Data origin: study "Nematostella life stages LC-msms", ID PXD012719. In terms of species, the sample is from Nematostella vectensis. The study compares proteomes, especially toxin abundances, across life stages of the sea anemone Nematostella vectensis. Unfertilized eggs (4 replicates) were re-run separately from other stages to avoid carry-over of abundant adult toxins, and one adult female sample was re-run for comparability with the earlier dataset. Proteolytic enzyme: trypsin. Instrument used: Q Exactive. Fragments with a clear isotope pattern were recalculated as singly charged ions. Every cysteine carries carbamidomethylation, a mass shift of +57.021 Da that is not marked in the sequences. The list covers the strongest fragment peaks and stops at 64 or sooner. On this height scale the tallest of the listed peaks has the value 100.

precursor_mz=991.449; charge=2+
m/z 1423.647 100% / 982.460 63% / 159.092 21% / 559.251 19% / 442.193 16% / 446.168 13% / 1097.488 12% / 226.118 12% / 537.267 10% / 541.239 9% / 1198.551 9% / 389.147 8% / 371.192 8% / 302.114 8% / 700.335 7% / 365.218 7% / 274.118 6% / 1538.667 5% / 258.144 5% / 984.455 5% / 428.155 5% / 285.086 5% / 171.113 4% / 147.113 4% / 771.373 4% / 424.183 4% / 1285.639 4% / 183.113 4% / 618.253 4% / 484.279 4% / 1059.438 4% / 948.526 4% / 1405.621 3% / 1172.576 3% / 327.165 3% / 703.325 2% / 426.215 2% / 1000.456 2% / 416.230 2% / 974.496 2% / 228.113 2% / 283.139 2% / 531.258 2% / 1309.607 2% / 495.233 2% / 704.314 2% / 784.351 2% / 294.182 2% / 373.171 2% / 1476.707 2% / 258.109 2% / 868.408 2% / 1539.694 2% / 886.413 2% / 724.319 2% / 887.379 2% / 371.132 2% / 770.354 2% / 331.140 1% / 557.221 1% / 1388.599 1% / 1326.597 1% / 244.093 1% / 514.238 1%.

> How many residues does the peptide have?
18 residues long.

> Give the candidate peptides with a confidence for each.
IGSWDPQTDPNAYGDAFK [0.99]

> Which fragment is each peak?
y1+ = 147.113; imm(W) = 159.092; b2+ = 171.113; int PQ = 226.118; int GDA = 244.093; b3+ = 258.144; int SW = 274.118; int PNA = 283.139; y2+ = 294.182; int WD = 302.114; int PQT = 327.165; int GSW = 331.140; y3+ = 365.218; int SWD-H2O = 371.132; int SWD = 389.147; b4-H2O+ = 426.215; int DPQT = 442.193; int GSWD = 446.168; a5+ = 531.258; y5+ = 537.267; b5-H2O+ = 541.239; b5+ = 559.251; int PNAYGD = 618.253; y6+ = 700.335; y13-H2O++ = 703.325; y7+ = 771.373; b7+ = 784.351; y9+ = 982.460; b10+ = 1097.488; y11+ = 1198.551; y12+ = 1326.597; y13-H2O+ = 1405.621; y13+ = 1423.647; y14+ = 1538.667

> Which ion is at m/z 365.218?
m/z 365.218 is due to y3+, that is, the last 3 residues (AFK), charge 1+.

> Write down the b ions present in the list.
b2, b3, b5, b7 and b10.